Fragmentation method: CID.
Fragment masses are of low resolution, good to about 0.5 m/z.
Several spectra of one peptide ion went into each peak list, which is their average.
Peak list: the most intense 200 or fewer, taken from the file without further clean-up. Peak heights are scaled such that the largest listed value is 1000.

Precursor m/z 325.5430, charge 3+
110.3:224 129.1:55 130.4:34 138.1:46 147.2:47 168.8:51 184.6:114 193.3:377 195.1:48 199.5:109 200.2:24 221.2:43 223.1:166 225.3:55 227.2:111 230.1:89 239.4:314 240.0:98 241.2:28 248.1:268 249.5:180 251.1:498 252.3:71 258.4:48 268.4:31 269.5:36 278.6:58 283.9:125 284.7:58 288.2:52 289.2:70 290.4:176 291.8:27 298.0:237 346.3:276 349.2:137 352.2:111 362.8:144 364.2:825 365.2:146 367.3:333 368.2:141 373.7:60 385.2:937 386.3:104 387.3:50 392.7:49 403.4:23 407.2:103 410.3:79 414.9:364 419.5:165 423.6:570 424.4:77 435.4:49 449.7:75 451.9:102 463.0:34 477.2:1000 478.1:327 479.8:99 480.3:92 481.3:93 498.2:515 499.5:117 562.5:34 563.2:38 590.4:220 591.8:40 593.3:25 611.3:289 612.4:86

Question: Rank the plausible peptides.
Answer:
  HLIILHTK, probability 0.99

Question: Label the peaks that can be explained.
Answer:
b4: 477.2
y3: 385.2
b3 or b6 2+: 364.2
y4: 498.2
b2: 251.1
y3 2+: 193.3
b7 2+: 414.9
b4 M+1: 478.1
b4 2+: 239.4
y5: 611.3
y2: 248.1
b5: 590.4
a2: 223.1
y7 2+: 419.5
y6 2+: 362.8
y3 M+1: 386.3
y2-H2O or b4-H2O 2+: 230.1
y5 M+1: 612.4
y1-H2O: 129.1
y1: 147.2

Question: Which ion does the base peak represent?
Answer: For m/z 477.2, the assignment is b4: the first 4 residues (HLII), charge 1+.